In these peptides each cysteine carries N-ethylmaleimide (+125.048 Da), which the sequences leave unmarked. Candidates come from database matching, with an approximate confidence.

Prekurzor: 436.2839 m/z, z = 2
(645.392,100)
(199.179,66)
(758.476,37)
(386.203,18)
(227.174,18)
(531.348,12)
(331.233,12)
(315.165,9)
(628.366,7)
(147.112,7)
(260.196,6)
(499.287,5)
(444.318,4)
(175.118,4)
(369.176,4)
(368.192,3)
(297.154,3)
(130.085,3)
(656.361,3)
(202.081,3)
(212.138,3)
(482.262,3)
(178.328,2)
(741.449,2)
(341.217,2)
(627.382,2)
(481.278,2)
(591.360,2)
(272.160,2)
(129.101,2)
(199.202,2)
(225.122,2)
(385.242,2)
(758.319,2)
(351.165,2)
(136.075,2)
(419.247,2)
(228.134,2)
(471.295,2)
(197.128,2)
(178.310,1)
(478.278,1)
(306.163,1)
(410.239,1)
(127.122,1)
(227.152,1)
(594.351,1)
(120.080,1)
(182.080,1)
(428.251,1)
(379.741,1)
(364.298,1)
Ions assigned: 147.112 y1+, 260.196 y2+, 331.233 y3+, 444.318 y4+, 531.348 y5+, 645.392 y6+, 758.476 y7+, 379.741 y7++, 227.174 b2+, 341.217 b3+, 428.251 b4+, 129.101 y1-H2O+, 130.085 y1-NH3+, 627.382 y6-H2O+, 628.366 y6-NH3+, 741.449 y7-NH3+, 410.239 b4-H2O+, 199.179 a2+, 202.081 int NS, 228.134 int LN, 272.160 int SIA, 297.154 int LNS-H2O, 315.165 int LNS, 385.242 int SIAI, 386.203 int NSIA
Best candidate: LLNSIAIK (high, 99%)
PTMs: none
Elemental formula: C40H74N10O11
Monoisotopic mass: 870.5539 Da
Precursor mass error: -0.7 ppm
Matched intensity: 86%
Cleavages seen: 7 of 7
Measured neutral mass: 870.553 Da

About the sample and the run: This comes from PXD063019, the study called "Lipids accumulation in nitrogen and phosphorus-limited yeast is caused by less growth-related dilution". Organisms in this study: Yarrowia lipolytica and Rhodotorula toruloides. The sample: strain: IFO0880; material: cells; method: label-free data-dependent acquisition, Orbitrap Fusion Lumos. Digest: trypsin. The fragmentation method was HCD.